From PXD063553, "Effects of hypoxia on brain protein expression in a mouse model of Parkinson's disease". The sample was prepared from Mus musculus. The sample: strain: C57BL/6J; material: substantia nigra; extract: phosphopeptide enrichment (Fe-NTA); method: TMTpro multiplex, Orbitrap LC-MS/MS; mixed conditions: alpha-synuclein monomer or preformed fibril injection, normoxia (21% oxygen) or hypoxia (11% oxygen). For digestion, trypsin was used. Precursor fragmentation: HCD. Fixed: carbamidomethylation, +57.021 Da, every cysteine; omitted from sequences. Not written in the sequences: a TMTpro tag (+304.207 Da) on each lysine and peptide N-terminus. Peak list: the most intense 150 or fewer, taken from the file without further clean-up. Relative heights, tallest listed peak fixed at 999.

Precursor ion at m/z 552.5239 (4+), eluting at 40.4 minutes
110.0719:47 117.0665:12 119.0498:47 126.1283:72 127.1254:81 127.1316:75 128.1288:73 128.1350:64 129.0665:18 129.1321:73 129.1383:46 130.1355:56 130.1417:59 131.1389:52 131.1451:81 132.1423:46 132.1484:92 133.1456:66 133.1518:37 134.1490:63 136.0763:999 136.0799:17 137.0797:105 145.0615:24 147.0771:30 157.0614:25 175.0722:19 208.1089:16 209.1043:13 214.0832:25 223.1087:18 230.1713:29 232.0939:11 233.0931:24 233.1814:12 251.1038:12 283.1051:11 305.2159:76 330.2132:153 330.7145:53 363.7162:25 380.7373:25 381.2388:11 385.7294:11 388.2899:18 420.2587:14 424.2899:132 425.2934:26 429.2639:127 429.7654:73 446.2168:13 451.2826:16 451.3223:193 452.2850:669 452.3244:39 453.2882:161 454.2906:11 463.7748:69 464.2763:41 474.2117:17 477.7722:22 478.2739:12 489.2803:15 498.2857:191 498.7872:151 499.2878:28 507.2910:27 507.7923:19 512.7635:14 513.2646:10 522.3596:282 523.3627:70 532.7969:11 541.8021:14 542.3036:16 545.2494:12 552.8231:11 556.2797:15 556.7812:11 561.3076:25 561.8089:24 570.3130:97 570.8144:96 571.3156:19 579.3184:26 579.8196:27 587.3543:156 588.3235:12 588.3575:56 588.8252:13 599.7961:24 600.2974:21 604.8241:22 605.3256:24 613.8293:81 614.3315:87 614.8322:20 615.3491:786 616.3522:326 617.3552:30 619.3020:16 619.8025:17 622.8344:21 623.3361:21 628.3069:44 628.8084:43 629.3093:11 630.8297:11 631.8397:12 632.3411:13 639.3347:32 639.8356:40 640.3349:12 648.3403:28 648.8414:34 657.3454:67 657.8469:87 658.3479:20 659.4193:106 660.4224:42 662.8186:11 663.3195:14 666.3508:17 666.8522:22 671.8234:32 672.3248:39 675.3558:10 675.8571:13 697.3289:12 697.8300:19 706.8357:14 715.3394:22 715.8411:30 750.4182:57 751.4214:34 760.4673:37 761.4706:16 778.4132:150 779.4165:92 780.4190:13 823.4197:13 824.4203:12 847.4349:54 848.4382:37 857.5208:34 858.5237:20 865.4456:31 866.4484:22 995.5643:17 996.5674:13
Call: FYYSSGSSS[Phospho]PTHAK
Match confidence: 99%
Runners-up: none
Formula: C84[13C]14H146N19[15N]4O32P; Bond coverage: 13 of 13; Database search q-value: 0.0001; Order not fixed by the main ion series: none
Peaks accounted for:
- 110.0719: imm(H)
- 117.0665: internal SG-CO
- 126.1283: reporter ion
- 127.1254: reporter ion
- 127.1316: reporter ion
- 128.1288: reporter ion
- 128.1350: reporter ion
- 129.1321: reporter ion
- 129.1383: reporter ion
- 130.1355: reporter ion
- 130.1417: reporter ion
- 131.1389: reporter ion
- 131.1451: reporter ion
- 132.1423: reporter ion
- 132.1484: reporter ion
- 133.1456: reporter ion
- 133.1518: reporter ion
- 134.1490: reporter ion
- 136.0763: imm(Y)
- 137.0797: imm(Y) isotope
- 145.0615: internal SG
- 147.0771: internal SS-CO
- 157.0614: internal SS-H2O
- 175.0722: internal SS
- 209.1043: internal HA
- 214.0832: internal SSG-H2O
- 223.1087: internal YS-CO
- 232.0939: internal SSG
- 233.0931: internal YS-H2O
- 251.1038: internal YS
- 305.2159: whole tag
- 330.2132: y3++
- 330.7145: y3++ isotope
- 380.7373: y4++
- 381.2388: y4++ isotope
- 420.2587: y5-H2O++
- 424.2899: a1
- 425.2934: a1 isotope
- 429.2639: y5++
- 429.7654: y5++ isotope
- 451.3223: y1
- 452.2850: b1
- 452.3244: y1 isotope
- 453.2882: b1 isotope
- 454.2906: b1 2nd isotope
- 463.7748: y6-H3PO4++
- 464.2763: y6-H3PO4++ isotope
- 507.2910: y7-H3PO4++
- 507.7923: y7-H3PO4++ isotope
- 512.7635: y6++
- 513.2646: y6++ isotope
- 522.3596: y2
- 523.3627: y2 isotope
- 556.2797: y7++
- 556.7812: y7++ isotope
- 579.3184: y9-H3PO4++
- 579.8196: y9-H3PO4++ isotope
- 587.3543: a2
- 588.3575: a2 isotope
- 599.7961: y8++
- 600.2974: y8++ isotope
- 615.3491: b2
- 616.3522: b2 isotope
- 617.3552: b2 2nd isotope
- 619.3020: y9-H2O++
- 619.8025: y9-H2O++ isotope
- 622.8344: y10-H3PO4++
- 623.3361: y10-H3PO4++ isotope
- 628.3069: y9++
- 628.8084: y9++ isotope
- 629.3093: y9++ 2nd isotope
- 659.4193: y3
- 660.4224: y3 isotope
- 662.8186: y10-H2O++
- 663.3195: y10-H2O++ isotope
- 666.3508: y11-H3PO4++
- 666.8522: y11-H3PO4++ isotope
- 671.8234: y10++
- 672.3248: y10++ isotope
- 715.3394: y11++
- 715.8411: y11++ isotope
- 750.4182: a3
- 751.4214: a3 isotope
- 760.4673: y4
- 761.4706: y4 isotope
- 778.4132: b3
- 779.4165: b3 isotope
- 780.4190: b3 2nd isotope
- 847.4349: b4-H2O
- 848.4382: b4-H2O isotope
- 857.5208: y5
- 858.5237: y5 isotope
- 865.4456: b4
- 866.4484: b4 isotope